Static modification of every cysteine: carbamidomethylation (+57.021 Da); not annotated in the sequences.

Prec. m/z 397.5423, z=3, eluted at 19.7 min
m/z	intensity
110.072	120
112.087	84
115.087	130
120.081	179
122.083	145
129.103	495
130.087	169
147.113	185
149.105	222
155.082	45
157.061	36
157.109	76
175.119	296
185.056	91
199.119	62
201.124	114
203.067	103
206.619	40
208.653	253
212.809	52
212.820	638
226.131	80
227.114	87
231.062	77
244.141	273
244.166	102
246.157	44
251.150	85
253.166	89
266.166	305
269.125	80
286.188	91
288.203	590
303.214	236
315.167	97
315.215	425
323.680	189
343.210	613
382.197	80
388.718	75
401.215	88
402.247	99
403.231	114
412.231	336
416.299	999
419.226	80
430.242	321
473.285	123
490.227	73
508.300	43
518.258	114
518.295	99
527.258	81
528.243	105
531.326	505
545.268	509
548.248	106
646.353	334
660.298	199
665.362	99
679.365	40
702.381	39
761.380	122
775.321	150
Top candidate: RSVSDN[Deamidated]DIRK
Reliability: almost certain
Competing matches: none close
Mods: deamidation on N6
Elemental formula: C47H83N17O19
Mass error: -0.0 ppm
Matched intensity: 64%
Backbone bonds with an ion: 8 of 9
Residues the ladder does not order: R1-S2
Fragment assignments: 112.087 is imm R-NH3, 129.103 is y1-H2O, 130.087 is y1-NH3, 147.113 is y1, 185.056 is int(SD-H2O), 203.067 is int(SD), 206.619 is b4-H2O++, 208.653 is y3++, 226.131 is b2-H2O, 227.114 is b2-NH3, 231.062 is int(DN[Deamidated]), 244.141 is b2, 266.166 is y4++, 286.188 is y2-NH3, 303.214 is y2, 315.167 is y5-NH3++, 315.215 is a3, 323.680 is y5++, 343.210 is b3, 402.247 is a4, 412.231 is b4-H2O, 416.299 is y3, 430.242 is b4, 527.258 is b5-H2O, 528.243 is b5-NH3, 531.326 is y4, 545.268 is b5, 646.353 is y5, 660.298 is b6, 761.380 is y6, 775.321 is b7

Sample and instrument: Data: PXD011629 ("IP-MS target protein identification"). The sample: material: SDS-PAGE gel band of immunoprecipitate; treatment: immunoprecipitation with monoclonal antibody; extract: antibody pull-down, in-gel digest. The digest was prepared with trypsin. The data were collected using HCD fragmentation.